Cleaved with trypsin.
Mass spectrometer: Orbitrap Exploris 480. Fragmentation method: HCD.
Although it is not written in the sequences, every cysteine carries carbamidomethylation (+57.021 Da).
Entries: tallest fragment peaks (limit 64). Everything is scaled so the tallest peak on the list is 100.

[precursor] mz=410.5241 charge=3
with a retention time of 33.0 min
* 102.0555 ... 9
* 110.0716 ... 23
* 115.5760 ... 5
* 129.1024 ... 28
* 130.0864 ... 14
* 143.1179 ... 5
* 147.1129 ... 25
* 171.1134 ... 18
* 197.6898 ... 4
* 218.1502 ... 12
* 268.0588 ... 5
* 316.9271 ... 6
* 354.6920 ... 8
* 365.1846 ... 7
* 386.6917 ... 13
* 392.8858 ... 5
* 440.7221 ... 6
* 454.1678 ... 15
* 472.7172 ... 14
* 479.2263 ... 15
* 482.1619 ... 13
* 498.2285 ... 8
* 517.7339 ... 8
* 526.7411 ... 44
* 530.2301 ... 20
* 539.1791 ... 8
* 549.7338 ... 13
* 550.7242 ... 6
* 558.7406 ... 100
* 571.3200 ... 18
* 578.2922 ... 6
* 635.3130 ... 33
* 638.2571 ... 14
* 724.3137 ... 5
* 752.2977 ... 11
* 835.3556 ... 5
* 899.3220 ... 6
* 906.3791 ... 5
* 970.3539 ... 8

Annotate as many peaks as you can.
110.0716 [imm H], 129.1024 [y(1)-H2O], 130.0864 [y(1)-NH3], 143.1179 [a(2)], 147.1129 [y(1)], 171.1134 [b(2)], 218.1502 [y(2)], 354.6920 [y(7)-CH4SO++], 365.1846 [y(3)], 386.6917 [y(7)++], 472.7172 [y(9)++], 479.2263 [y(4)], 498.2285 [y(10)-CH4SO++], 526.7411 [y(11)-CH4SO++], 530.2301 [y(10)++], 549.7338 [y(11)-H2O++], 558.7406 [y(11)++], 571.3200 [y(6)-CH4SO], 578.2922 [y(5)], 635.3130 [y(6)]

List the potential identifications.
IGDGDHGVNM[Oxidation]AK
Probability correct: 0.99

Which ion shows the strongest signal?
The ion y(11)++ gives the peak at m/z 558.7406; it corresponds to the last 11 residues (GDGDHGVNMAK), charge 2+.

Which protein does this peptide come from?
PTS-dependent dihydroxyacetone kinase, ADP-binding subunit (dhaL3, Q1MIG5, Rhizobium johnstonii), residues 34 to 45; number of other genes with the same peptide: 1.